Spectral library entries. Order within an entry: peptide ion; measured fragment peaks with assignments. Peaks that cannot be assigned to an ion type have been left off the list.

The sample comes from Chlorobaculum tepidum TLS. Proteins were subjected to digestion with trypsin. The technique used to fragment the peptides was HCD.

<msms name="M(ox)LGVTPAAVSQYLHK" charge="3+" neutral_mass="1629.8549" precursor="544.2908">
<peaks>
<Peak mz="233.131" intensity="100" annotation="a2"/>
<Peak mz="775.408" intensity="82" annotation="y6"/>
<Peak mz="284.172" intensity="53" annotation="y2"/>
<Peak mz="557.305" intensity="38" annotation="y10^2+"/>
<Peak mz="874.477" intensity="37" annotation="y7"/>
<Peak mz="258.144" intensity="36" annotation="int. GVT"/>
<Peak mz="757.389" intensity="35" annotation="b8"/>
<Peak mz="945.518" intensity="31" annotation="y8"/>
<Peak mz="261.127" intensity="30" annotation="b2"/>
<Peak mz="201.123" intensity="29" annotation="int. VT"/>
<Peak mz="1113.613" intensity="28" annotation="y10"/>
<Peak mz="240.134" intensity="28" annotation="int. PAA"/>
<Peak mz="197.128" intensity="22" annotation="b2-64"/>
<Peak mz="518.265" intensity="20" annotation="b5"/>
<Peak mz="688.376" intensity="18" annotation="y5"/>
<Peak mz="560.318" intensity="18" annotation="y4"/>
<Peak mz="397.255" intensity="18" annotation="y3"/>
<Peak mz="318.147" intensity="17" annotation="b3"/>
</peaks>
</msms>
Confidence: secure

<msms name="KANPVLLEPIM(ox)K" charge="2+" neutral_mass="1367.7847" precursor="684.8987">
<peaks>
<Peak mz="504.285" intensity="100" annotation="y4"/>
<Peak mz="652.900" intensity="90" annotation="parent-64^2+"/>
<Peak mz="440.287" intensity="74" annotation="y4-64"/>
<Peak mz="294.148" intensity="68" annotation="y2"/>
<Peak mz="865.512" intensity="64" annotation="b8"/>
<Peak mz="991.620" intensity="49" annotation="y9-64"/>
<Peak mz="200.139" intensity="39" annotation="b2"/>
<Peak mz="1055.616" intensity="36" annotation="y9"/>
<Peak mz="297.156" intensity="34" annotation="b3-17"/>
<Peak mz="795.499" intensity="33" annotation="y7-64"/>
<Peak mz="230.150" intensity="31" annotation="y2-64"/>
<Peak mz="314.182" intensity="30" annotation="b3"/>
<Peak mz="623.387" intensity="27" annotation="b6"/>
<Peak mz="736.472" intensity="26" annotation="b7"/>
<Peak mz="859.497" intensity="26" annotation="y7"/>
<Peak mz="296.172" intensity="24" annotation="b3-18"/>
<Peak mz="1075.649" intensity="21" annotation="b10"/>
<Peak mz="276.138" intensity="20" annotation="y2-18"/>
<Peak mz="311.172" intensity="19" annotation="int. NPV"/>
<Peak mz="510.305" intensity="19" annotation="b5"/>
<Peak mz="633.325" intensity="18" annotation="y5"/>
</peaks>
</msms>
Confidence: secure

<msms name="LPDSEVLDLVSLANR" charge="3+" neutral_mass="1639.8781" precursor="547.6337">
<peaks>
<Peak mz="560.315" intensity="100" annotation="y5"/>
<Peak mz="869.424" intensity="59" annotation="b8"/>
<Peak mz="360.198" intensity="32" annotation="y3"/>
<Peak mz="659.383" intensity="25" annotation="y6"/>
<Peak mz="641.314" intensity="24" annotation="b6"/>
<Peak mz="473.282" intensity="14" annotation="y4"/>
<Peak mz="201.123" intensity="13" annotation="int. SL"/>
<Peak mz="183.149" intensity="10" annotation="a2"/>
<Peak mz="528.230" intensity="9" annotation="int. PDSEV"/>
<Peak mz="272.135" intensity="8" annotation="y2-17"/>
<Peak mz="542.246" intensity="7" annotation="b5"/>
<Peak mz="272.159" intensity="7" annotation="int. SLA"/>
<Peak mz="887.497" intensity="7" annotation="y8"/>
<Peak mz="229.119" intensity="7" annotation="int. EV"/>
<Peak mz="211.143" intensity="6" annotation="b2"/>
<Peak mz="613.323" intensity="6" annotation="a6"/>
<Peak mz="213.087" intensity="5" annotation="int. PD"/>
</peaks>
</msms>
Confidence: secure